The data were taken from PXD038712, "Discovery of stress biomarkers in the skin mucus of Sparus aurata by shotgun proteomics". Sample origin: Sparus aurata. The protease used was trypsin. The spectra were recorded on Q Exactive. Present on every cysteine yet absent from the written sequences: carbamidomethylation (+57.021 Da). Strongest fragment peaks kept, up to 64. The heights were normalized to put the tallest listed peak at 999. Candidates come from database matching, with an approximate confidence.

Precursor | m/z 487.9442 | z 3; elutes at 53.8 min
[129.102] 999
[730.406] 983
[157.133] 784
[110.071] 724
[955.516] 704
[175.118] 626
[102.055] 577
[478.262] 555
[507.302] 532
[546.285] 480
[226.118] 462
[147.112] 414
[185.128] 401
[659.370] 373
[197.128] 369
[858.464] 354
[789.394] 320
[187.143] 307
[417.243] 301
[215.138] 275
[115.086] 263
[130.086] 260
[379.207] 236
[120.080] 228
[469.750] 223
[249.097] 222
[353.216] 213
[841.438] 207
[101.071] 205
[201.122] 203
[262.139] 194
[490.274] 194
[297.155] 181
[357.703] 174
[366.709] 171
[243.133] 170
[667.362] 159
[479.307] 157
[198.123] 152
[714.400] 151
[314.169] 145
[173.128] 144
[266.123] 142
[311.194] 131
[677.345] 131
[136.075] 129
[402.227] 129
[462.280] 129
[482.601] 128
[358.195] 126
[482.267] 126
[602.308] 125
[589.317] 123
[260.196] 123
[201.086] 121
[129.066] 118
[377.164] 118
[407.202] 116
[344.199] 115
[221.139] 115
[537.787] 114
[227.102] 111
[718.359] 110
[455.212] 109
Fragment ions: 101.071 imm. Q; 102.055 imm. E; 110.071 imm. H; 157.133 internal-AL-CO; 175.118 y_1; 185.128 internal-AL; 198.123 internal-PQ-CO; 215.138 internal-LE-CO; 226.118 internal-PQ; 243.133 internal-LE; 266.123 internal-QH; 297.155 internal-PQA; 314.169 internal-ALE; 353.216 b_3-NH3; 357.703 b_6-H2O(2+); 358.195 b_6-NH3(2+); 366.709 b_6(2+); 379.207 internal-LQH; 402.227 b_7(2+); 417.243 y_3; 469.750 y_8-NH3(2+); 478.262 y_8(2+); 479.307 a_4; 482.267 p-NH3(3+); 482.601 p-NH3(3+) 13C; 490.274 b_4-NH3; 507.302 b_4; 537.787 y_9-H2O(2+); 546.285 y_4; 602.308 y_10-NH3(2+); 659.370 y_5; 667.362 y_11(2+); 714.400 b_6-H2O; 730.406 y_6; 841.438 y_7-NH3; 858.464 y_7; 955.516 y_8
Match: KLQHPQALEIER - 0.99
Theoretical neutral mass: 1460.8100 Da; Mass error: +0.6 ppm; Taxon: Sparus aurata; Measured neutral mass: 1460.811 Da; Order not shown by the fragments: L2-H4, I10-E11